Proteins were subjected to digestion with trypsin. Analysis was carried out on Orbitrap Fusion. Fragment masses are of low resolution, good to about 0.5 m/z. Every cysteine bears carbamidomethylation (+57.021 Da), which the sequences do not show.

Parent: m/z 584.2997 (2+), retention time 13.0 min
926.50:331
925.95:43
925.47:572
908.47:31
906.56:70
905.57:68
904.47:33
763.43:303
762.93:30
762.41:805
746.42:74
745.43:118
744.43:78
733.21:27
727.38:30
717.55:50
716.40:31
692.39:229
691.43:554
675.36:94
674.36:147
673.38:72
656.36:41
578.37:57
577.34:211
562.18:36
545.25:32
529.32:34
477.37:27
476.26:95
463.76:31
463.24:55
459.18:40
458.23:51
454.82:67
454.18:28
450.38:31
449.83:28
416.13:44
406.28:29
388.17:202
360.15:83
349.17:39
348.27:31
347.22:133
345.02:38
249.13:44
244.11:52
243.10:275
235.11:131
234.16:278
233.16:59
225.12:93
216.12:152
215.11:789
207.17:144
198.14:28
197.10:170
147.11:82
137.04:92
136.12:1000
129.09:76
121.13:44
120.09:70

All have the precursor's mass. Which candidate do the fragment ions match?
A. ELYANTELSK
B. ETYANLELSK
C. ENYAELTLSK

A fits best. For the b and y ions, the match counts are 11 for A, 6 for B and 5 for C.

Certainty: 99%
Peak labels:
- 147.11: y1
- 234.16: y2
- 347.22: y3
- 476.26: y4
- 577.34: y5
- 691.43: y6
- 762.41: y7
- 925.47: y8
- 463.24: y8++
- 243.10: b2
- 406.28: b3
- 129.09: y1-H2O
- 458.23: y4-H2O
- 673.38: y6-H2O
- 744.43: y7-H2O
- 745.43: y7-NH3
- 908.47: y8-NH3
- 225.12: b2-H2O
- 388.17: b3-H2O
- 215.11: a2
- 674.36: b6-H2O or y6-NH3
- 136.12: Imm-Y
- 578.37: y5 isotope
- 746.42: y7-NH3 isotope